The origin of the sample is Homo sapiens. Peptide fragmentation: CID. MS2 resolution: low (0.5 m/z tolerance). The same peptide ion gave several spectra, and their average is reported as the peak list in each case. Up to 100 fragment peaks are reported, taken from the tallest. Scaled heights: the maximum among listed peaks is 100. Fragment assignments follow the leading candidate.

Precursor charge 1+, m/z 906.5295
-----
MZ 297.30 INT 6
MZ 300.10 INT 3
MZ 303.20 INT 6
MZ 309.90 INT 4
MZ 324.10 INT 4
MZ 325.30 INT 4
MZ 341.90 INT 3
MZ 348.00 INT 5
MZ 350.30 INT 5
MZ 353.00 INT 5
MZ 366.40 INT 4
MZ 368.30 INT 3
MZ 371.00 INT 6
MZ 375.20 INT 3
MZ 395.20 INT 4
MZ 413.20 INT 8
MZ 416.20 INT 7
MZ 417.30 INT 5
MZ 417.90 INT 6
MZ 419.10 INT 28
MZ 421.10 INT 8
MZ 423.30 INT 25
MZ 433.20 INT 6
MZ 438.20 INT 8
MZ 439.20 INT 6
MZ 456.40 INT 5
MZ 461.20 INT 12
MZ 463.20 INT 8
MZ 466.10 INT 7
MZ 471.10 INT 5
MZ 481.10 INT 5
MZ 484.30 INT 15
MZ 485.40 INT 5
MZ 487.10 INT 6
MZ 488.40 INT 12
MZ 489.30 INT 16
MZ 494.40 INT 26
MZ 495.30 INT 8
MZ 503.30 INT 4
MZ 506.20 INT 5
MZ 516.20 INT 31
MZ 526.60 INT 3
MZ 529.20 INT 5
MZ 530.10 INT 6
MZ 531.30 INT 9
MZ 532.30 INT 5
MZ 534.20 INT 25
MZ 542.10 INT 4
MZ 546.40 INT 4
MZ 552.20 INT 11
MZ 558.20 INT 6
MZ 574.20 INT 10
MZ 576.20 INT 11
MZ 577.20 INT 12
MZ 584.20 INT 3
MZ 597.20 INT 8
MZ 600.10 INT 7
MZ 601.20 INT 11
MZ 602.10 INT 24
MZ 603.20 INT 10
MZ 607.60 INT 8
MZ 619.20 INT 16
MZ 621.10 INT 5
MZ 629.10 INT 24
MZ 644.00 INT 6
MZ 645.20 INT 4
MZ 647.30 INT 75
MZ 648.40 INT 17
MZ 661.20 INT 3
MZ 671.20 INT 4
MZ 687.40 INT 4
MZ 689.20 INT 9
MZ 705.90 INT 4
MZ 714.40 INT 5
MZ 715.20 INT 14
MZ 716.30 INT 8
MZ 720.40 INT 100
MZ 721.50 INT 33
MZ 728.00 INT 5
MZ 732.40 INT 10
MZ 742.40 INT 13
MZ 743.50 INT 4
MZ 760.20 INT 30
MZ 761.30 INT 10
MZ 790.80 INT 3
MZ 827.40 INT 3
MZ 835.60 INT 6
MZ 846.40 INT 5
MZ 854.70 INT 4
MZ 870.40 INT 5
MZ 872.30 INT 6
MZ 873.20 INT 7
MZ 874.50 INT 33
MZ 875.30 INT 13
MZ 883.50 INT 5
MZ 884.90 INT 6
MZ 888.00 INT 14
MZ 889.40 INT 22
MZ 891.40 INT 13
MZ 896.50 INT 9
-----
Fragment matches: y6 = 720.40, b6 = 647.30, y6 isotope = 721.50, y4 = 494.40, y3 = 423.30, b6 isotope = 648.40, b5 = 484.30, b7-H2O = 742.40, a7 = 732.40, b4 = 413.20, y4 isotope = 495.30, b5 isotope = 485.40, b7-H2O isotope = 743.50
Putative IDs:
#1 ADLIAYLK | confident, 99%
Modified residues: none
Chemical formula: C43H71N9O12
Calculated monoisotopic mass: 905.5222 Da
Matched intensity: 31%
Cleavages seen: 4 of 7
From protein: Cytochrome c (CYCS, P99999)
Position in protein: 93-100